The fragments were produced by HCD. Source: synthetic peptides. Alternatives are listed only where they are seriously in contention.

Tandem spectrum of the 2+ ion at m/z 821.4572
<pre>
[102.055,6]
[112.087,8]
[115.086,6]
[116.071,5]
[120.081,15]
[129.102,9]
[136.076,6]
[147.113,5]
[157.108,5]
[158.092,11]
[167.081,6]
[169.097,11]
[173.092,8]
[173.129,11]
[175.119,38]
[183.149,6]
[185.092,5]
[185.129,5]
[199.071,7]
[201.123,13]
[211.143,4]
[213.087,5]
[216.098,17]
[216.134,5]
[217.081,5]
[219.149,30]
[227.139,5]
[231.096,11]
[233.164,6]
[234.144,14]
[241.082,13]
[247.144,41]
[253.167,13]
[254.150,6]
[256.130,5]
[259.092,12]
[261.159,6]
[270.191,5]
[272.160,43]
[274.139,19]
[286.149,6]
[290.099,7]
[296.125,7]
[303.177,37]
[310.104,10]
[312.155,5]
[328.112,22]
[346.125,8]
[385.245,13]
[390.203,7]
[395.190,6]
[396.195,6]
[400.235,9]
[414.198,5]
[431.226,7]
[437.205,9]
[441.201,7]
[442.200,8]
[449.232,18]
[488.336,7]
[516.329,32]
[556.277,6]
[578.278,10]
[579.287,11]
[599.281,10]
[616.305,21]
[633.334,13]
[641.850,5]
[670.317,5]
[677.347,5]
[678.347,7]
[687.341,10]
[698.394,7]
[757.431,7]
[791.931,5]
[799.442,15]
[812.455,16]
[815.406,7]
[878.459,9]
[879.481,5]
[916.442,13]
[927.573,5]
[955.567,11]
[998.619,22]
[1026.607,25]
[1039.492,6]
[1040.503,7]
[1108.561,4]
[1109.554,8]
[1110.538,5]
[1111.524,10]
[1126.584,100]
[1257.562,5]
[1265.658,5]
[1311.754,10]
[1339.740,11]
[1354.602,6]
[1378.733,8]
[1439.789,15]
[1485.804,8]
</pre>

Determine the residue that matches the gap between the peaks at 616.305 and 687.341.
The residue matching the gap of 71.036 is alanine (A), residue mass 71.037.

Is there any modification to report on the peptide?
No modifications to list.

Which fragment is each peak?
175.119 → y1
303.177 → y3
616.305 → y6
687.341 → y7
815.406 → y8
916.442 → y9
1126.584 → y11
641.850 → y12 2+
698.394 → y13 2+
247.144 → b2
516.329 → b4
955.567 → b8
1026.607 → b9
1339.740 → b12
157.108 → y1-H2O
158.092 → y1-NH3
286.149 → y3-NH3
599.281 → y6-NH3
670.317 → y7-NH3
1109.554 → y11-NH3
1265.658 → y12-NH3
633.334 → y12-NH3 2+
219.149 → a2
488.336 → a4
927.573 → a8
998.619 → a9
812.455 → precursor-H2O 2+
167.081 → internal PS-H2O
169.097 → internal AP
183.149 → internal PL-CO
185.092 → internal PS
199.071 → internal SE-H2O
211.143 → internal PL
217.081 → internal SE
233.164 → internal FL-CO
256.130 → internal APS
261.159 → internal FL
270.191 → internal LR
102.055 → imm E
112.087 → imm R-NH3
120.081 → imm F

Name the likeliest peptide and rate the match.
- VFLRPLTQAPSEGAR 99%

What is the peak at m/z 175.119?
It is y1 at m/z 175.119: the last residue (R), charge 1+.

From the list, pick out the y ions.
y1, y3, y6, y7, y8, y9, y11, y12 and y13.

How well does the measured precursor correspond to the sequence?
Computed m/z 821.4572, giving 0.0 ppm error.

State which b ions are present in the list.
b2, b4, b8, b9 and b12.